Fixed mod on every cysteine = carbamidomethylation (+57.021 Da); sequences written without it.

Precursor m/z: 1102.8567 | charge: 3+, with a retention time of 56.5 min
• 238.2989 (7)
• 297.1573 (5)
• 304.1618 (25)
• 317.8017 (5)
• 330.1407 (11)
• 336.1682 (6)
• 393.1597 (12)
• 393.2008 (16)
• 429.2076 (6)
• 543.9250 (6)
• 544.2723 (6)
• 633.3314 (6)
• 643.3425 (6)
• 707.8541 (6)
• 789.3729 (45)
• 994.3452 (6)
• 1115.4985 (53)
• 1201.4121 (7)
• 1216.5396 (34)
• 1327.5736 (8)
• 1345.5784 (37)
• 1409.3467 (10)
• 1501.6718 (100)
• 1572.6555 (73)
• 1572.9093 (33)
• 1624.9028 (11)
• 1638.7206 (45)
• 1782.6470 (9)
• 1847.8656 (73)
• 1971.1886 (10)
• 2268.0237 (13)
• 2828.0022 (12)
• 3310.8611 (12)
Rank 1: LTSQNVDDGNGPFLPIHGVETPNDNELEER
ID confidence: good
Close rivals: none in contention
Modifications: none
Molecular formula: C140H216N40O53
Calculated monoisotopic mass: 3305.5436 Da
Mass error: +1.4 ppm
Intensity explained: 54%
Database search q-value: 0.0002
Labelled peaks: 304.1618 y2, 330.1407 int. SQN, 429.2076 int. SQNV, 544.2723 b5, 633.3314 int. PIHGVE, 643.3425 b6, 789.3729 y6, 1115.4985 y9, 1216.5396 y10, 1327.5736 b13-H2O, 1345.5784 b13, 1501.6718 y13, 1638.7206 y14

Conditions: Source species: Schistosoma mansoni. Adult worms perfused from mice at 45 days, fixed in RNAlater, microdissected; sonicated, RapiGest denaturation, reduction/alkylation, trypsin digestion; nano-LC-MS/MS DDA on Q Exactive HF, Orbitrap Fusion (CID/HCD) or Q Exactive (geLC). Sample details: material: esophageal fragment; time: adult, 45 days after mouse infection. The enzyme used for digestion was trypsin.